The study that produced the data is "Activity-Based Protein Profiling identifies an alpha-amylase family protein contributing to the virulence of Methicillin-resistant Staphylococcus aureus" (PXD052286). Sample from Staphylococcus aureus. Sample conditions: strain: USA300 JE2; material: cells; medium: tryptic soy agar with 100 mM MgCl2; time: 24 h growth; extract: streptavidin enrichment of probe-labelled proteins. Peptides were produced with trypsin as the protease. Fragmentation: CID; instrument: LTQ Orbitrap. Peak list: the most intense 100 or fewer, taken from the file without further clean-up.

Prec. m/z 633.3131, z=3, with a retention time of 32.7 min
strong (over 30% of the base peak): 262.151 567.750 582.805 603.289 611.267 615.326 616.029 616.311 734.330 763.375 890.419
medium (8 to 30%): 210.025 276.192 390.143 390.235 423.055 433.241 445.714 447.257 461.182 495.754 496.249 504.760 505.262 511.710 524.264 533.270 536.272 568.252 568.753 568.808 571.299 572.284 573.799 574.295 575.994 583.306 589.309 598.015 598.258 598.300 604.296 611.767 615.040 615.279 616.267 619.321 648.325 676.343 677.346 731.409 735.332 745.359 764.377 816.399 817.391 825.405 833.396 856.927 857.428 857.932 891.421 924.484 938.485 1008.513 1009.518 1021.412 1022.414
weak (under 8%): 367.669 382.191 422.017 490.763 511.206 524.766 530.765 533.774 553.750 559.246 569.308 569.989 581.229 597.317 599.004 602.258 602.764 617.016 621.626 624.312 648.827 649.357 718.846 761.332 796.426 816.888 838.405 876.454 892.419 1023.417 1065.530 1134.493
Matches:
* ANSELHSVGLGVMNLHGY, 0.90
PTMs: none; Calculated mass: 1896.9152 Da; Precursor error: +1.2 ppm; Residues the ladder does not order: A1-N2, S3-V8, G9-L10, N14-Y18
Ions assigned:
* 367.669 = y6^2+
* 445.714 = y8^2+
* 495.754 = b10-H2O^2+
* 496.249 = b10-NH3^2+
* 504.760 = b10^2+
* 505.262 = b10^2+ iso1
* 524.264 = b11-H2O^2+
* 524.766 = b11-H2O^2+ iso1
* 530.765 = y10^2+
* 533.270 = b11^2+
* 533.774 = b11^2+ iso1
* 573.799 = b12-H2O^2+
* 582.805 = b12^2+
* 583.306 = b12^2+ iso1
* 603.289 = y5
* 604.296 = y5 iso1
* 648.325 = b13^2+
* 648.827 = b13^2+ iso1
* 734.330 = y6
* 735.332 = y6 iso1
* 833.396 = y7
* 838.405 = b8
* 856.927 = y16^2+
* 857.428 = y16^2+ iso1
* 857.932 = y16^2+ iso2
* 890.419 = y8
* 891.421 = y8 iso1
* 892.419 = y8 iso2
* 1008.513 = b10
* 1009.518 = b10 iso1
* 1065.530 = b11